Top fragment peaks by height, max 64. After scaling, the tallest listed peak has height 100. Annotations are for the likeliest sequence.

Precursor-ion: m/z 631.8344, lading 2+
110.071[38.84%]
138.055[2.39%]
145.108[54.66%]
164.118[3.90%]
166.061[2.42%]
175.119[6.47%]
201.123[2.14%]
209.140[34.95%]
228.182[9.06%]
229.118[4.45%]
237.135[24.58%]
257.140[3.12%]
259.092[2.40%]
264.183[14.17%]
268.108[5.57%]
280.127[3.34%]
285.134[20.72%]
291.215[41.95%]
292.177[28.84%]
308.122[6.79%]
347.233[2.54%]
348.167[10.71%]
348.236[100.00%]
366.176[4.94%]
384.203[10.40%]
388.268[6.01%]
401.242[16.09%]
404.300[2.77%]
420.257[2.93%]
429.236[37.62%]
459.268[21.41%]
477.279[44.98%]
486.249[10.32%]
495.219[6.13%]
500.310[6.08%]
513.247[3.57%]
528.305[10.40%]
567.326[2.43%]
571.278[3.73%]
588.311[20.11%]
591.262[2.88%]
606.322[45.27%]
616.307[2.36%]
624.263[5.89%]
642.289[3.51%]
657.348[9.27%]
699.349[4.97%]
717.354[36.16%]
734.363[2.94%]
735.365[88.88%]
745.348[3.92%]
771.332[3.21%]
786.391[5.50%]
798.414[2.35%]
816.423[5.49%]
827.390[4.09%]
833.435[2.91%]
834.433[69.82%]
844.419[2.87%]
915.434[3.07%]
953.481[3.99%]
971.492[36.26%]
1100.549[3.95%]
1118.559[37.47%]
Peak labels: 291.22 y1; 348.24 y2; 477.28 y3; 606.32 y4; 735.37 y5; 834.43 y6; 971.49 y7; 486.25 y7 2+; 292.18 b1; 429.24 b2; 528.31 b3; 657.35 b4; 786.39 b5; 915.43 b6; 459.27 y3-H2O; 588.31 y4-H2O; 717.35 y5-H2O; 816.42 y6-H2O; 953.48 y7-H2O; 264.18 a1; 401.24 a2; 500.31 a3; 201.12 int(VE-CO); 209.14 int(HV-CO); 229.12 int(VE); 237.14 int(HV); 259.09 int(EE); 348.17 int(HVE-H2O); 366.18 int(HVE); 495.22 int(HVEE); 110.07 Imm-H; 145.11 tag ion
Candidate peptides:
  [iTRAQ4plex]-FHVEEEGK[iTRAQ4plex], 0.99
PTMs: an iTRAQ 4-plex tag on the N-terminus and an iTRAQ 4-plex tag on K8; Monoisotopic mass: 1261.6546 Da; Mass error: -0.3 ppm; Share of listed intensity explained: 82%; Backbone bonds with an ion: 7 of 7; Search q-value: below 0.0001; Neutral mass: 1261.654 Da; Residues whose order the peaks leave open: none

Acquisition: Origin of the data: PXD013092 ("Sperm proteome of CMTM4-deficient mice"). The sample was prepared from Mus musculus. Experimental condition: material: sperm; itraq mix: Cmtm4 knockout and wild type. The peptides come from proteins digested with trypsin. Which instrument? Q Exactive.